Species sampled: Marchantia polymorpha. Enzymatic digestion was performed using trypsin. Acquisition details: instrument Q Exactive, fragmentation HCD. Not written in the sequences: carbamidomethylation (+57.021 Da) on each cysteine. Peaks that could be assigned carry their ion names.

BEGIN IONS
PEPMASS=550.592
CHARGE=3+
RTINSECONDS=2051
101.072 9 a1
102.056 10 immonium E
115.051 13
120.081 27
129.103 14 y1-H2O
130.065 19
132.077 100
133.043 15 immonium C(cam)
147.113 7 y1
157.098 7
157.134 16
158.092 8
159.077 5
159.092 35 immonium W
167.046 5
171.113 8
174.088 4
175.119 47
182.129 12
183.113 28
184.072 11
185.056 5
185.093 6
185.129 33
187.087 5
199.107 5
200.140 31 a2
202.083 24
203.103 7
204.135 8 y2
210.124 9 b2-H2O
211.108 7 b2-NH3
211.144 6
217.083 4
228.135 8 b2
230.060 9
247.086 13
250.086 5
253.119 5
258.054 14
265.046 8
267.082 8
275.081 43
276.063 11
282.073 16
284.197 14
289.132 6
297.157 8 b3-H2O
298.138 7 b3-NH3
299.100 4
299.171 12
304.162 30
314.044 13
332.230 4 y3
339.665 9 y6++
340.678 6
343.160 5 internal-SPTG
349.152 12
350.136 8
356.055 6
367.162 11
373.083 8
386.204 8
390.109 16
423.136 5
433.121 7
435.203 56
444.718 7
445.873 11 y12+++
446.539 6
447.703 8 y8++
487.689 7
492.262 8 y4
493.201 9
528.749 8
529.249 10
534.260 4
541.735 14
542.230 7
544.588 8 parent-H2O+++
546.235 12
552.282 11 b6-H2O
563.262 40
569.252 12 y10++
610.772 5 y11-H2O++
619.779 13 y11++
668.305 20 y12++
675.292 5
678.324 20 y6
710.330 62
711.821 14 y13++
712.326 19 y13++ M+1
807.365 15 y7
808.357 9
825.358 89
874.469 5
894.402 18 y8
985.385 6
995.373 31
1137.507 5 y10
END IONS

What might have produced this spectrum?
QVSPTGWSEGECKGK
Certainty: 99%
Probably mixed in: NCDFQMER/2 at m/z 550.22, with 175.119: y1, 275.081: b2, 304.162: y2, 390.109: b3, 435.203: y3, 563.262: y4, 710.330: y5, 825.358: y6, 985.385: y7